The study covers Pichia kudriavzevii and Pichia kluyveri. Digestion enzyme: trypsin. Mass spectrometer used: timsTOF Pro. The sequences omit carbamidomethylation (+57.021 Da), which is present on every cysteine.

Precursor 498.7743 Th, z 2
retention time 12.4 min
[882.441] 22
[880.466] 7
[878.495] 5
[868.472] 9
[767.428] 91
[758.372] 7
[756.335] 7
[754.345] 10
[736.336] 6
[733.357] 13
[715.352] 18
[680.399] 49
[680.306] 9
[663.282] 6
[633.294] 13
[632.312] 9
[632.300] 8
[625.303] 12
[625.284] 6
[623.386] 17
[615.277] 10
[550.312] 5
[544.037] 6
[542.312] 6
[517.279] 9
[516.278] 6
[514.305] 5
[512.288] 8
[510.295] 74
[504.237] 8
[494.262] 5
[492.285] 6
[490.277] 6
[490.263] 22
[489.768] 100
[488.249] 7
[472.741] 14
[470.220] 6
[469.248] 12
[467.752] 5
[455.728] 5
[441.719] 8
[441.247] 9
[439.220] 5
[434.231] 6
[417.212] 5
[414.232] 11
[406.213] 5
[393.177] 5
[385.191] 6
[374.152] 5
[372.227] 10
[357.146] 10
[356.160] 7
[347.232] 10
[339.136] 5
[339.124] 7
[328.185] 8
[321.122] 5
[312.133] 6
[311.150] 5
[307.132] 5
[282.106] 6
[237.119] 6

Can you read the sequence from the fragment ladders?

The uncharged mass of the precursor at m/z 498.7743 (2+) is 995.534 Da.

Take water plus a proton (19.018) as the start and read the y series from the C-terminus:
y? 347.232: +328.214 = a gap (residues unknown)
y? 510.295: +163.063 = Y
y? 623.386: +113.091 = L/I
y? 680.399: +57.013 = G
y? 767.428: +87.029 = S
y? 868.472: +101.044 = T
Mass difference, last y ion to MH+: 128.07 = Q

Sequence with mass gaps: QTSGLY[328.214 Da]. I and L are not distinguished.

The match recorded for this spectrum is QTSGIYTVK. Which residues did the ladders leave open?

328.214 Da is TVK, whose residues add up to 328.211.
Whole peptide: calculated 995.529 Da, measured 995.534.

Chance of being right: 0.99
Labelled peaks:
489.768  p-H2O²⁺
767.428  y7
510.295  y4
680.399  y6
490.263  p-NH3²⁺
623.386  y5
733.357  b7-H2O
633.294  b6-NH3
469.248  b5-H2O
347.232  y3
357.146  b4-NH3
868.472  y8
632.300  b6-H2O
356.160  b4-H2O
492.285  y4-H2O
470.220  b5-NH3